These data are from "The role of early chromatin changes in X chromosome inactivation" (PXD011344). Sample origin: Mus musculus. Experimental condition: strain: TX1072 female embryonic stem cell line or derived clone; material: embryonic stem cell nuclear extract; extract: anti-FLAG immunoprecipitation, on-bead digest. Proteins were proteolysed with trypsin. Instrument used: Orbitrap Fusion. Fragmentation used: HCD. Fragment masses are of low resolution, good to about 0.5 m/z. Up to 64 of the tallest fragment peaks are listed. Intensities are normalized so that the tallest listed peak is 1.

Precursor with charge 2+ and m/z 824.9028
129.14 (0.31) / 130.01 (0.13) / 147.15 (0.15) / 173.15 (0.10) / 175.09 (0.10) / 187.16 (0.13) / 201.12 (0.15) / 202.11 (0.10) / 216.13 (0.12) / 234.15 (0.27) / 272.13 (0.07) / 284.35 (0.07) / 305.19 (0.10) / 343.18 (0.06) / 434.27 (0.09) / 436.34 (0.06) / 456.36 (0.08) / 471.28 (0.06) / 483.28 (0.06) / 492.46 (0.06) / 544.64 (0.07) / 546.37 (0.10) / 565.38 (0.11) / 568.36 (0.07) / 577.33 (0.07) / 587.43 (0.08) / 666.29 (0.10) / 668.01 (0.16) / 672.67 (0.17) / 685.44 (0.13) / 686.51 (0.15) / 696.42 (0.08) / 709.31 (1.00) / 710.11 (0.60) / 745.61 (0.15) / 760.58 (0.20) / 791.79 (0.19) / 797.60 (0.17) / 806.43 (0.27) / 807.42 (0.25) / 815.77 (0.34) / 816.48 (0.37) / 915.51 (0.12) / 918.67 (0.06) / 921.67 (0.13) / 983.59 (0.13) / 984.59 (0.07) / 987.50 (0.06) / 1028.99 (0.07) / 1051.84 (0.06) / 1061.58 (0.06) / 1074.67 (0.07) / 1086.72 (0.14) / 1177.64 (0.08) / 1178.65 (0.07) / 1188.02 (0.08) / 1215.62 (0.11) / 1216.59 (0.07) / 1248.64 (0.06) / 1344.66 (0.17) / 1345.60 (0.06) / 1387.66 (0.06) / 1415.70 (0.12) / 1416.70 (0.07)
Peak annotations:
ion	m/z
y1-H2O	129.14
y1	147.15
a2	187.16
y2-H2O	216.13
y2	234.15
y3	305.19
b3	343.18
y4	434.27
b4	471.28
b8(2+)	492.46
y5-NH3	546.37
y6	666.29
parent-H2O(2+)	815.77
b8	983.59
b8 M+1	984.59
b9	1086.72
b10	1215.62
b10 M+1	1216.59
b11	1344.66
b11 M+1	1345.60
a12	1387.66
b12	1415.70
Call: TLQQLRQDCEEASK 0.99
Mods: none
Formula: C66H113N21O26S
Monoisotopic mass: 1647.7886 Da
Precursor error: +1.5 ppm
Share of listed intensity explained: 31%
Backbone bonds with an ion: 8 of 13